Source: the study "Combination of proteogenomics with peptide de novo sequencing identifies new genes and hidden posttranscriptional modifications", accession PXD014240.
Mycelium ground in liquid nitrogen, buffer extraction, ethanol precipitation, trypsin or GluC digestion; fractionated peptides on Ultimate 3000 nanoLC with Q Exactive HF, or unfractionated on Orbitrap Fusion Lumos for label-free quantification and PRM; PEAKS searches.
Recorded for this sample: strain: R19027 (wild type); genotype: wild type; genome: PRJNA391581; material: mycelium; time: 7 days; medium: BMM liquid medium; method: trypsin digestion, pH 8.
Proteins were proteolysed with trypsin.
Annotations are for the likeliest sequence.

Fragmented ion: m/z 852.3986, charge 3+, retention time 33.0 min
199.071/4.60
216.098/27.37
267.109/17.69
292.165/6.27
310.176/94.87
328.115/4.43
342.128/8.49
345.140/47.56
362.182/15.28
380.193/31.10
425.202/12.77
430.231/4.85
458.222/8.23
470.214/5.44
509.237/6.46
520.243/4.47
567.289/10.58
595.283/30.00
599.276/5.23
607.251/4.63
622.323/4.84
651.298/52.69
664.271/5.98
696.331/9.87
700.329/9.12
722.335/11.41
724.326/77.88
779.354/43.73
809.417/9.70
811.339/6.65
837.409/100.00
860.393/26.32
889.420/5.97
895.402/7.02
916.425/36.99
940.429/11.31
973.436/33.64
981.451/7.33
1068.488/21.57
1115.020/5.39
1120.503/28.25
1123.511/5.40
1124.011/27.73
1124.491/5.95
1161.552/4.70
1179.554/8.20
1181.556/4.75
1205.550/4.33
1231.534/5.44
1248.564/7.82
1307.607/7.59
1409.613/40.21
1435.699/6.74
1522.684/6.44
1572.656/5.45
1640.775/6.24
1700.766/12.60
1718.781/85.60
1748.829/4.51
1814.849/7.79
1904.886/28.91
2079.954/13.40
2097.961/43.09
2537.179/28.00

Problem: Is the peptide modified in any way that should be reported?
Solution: None.

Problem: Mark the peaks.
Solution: b2-NH3 at 199.071; b2 at 216.098; internal HE at 267.109; y2-H2O at 292.165; y2 at 310.176; b3-NH3 at 328.115; internal PED at 342.128; b3 at 345.140; internal EIH-H2O at 362.182; internal EIH at 380.193; y3 at 425.202; a4 at 430.231; b4 at 458.222; internal QFGH at 470.214; internal EIHE at 509.237; a5 at 567.289; b5 at 595.283; internal PSGTQQ at 599.276; y5 at 651.298; a6 at 696.331; y6 at 722.335; b6 at 724.326; y7 at 779.354; a7 at 809.417; b7 at 837.409; y9 at 973.436; y10 at 1120.503; b21^2 at 1123.511; b11-H2O at 1161.552; b11 at 1179.554; y11-NH3 at 1231.534; y11 at 1248.564; y16-H2O at 1700.766; y16 at 1718.781; b18 at 1904.886; y19-H2O at 2079.954; y19 at 2097.961

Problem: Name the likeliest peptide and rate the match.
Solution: SQEIHEIPSGTQQFGHGAPEDYK
Estimated probability: 99%

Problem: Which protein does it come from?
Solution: Peptidase C14 caspase domain-containing protein (SMACR_00281, A0A8S9A945), residues 137 to 159.